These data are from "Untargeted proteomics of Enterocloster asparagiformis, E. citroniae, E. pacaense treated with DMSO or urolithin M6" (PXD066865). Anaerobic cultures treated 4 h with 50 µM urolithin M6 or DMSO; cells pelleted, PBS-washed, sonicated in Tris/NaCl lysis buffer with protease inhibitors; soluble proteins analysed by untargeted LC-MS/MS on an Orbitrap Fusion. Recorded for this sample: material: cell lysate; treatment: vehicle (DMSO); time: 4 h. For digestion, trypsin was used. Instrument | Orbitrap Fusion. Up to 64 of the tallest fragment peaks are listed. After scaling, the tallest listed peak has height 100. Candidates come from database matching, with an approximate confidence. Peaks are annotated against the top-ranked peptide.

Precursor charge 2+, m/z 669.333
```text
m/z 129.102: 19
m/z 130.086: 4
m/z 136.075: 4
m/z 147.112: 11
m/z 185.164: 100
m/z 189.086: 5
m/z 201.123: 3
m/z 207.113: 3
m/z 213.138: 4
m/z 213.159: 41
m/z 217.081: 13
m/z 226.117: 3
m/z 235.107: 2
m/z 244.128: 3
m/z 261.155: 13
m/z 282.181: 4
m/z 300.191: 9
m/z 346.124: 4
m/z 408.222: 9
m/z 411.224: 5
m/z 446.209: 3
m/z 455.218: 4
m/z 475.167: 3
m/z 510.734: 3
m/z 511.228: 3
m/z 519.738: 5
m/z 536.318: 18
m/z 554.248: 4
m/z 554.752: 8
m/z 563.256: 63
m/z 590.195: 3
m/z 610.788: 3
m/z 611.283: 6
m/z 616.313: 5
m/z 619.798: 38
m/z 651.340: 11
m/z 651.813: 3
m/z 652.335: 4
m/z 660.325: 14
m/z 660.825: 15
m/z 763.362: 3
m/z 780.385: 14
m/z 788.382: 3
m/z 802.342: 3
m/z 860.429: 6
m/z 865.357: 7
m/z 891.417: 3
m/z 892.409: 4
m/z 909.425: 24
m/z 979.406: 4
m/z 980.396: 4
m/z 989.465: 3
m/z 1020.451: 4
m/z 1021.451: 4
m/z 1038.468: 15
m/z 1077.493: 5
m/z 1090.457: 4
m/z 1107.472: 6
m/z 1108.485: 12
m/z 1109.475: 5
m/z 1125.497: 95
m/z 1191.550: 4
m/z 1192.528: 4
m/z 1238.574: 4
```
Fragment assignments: y1 +K 147.112 | y2 +N 261.155 | y3 +F 408.222 | y4 +K 536.318 | y5 +D 651.340 | y6 +E 780.385 | y7 +E 909.425 | y7^2+ 455.218 | y8 +E 1038.468 | y8^2+ 519.738 | y9 +S 1125.497 | y9^2+ 563.256 | y10 +L 1238.574 | y10^2+ 619.798 | b2 +VL 213.159 | b3 +S 300.191 | b7 802.342 | b9 +KF 1077.493 | b10 +N 1191.550 | y1-H2O 129.102 | y1-NH3 130.086 | y2-NH3 244.128 | y6-NH3 763.362 | y7-H2O 891.417 | y7-NH3 892.409 | y7-H2O^2+ 446.209 | y8-H2O 1020.451 | y8-NH3 1021.451 | y8-H2O^2+ 510.734 | y8-NH3^2+ 511.228 | y9-NH3 1108.485 | y9-H2O^2+ 554.248 | y10-H2O^2+ 610.788 | y10-NH3^2+ 611.283 | b3-H2O 282.181 | b4-H2O 411.224 | a2 185.164 | precursor-H2O^2+ 660.325 | precursor-NH3^2+ 660.825 | internal SE-CO 189.086 | internal LS 201.123 | internal SE 217.081 | internal SEE 346.124 | internal SEEE 475.167
Best candidate: VLSEEEDKFNK
Conf.: 0.99
PTMs: none
Formula: C58H92N14O22
Calculated monoisotopic mass: 1336.6511 Da
Bonds covered: 10 of 10
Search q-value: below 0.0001
Residues whose order the peaks leave open: none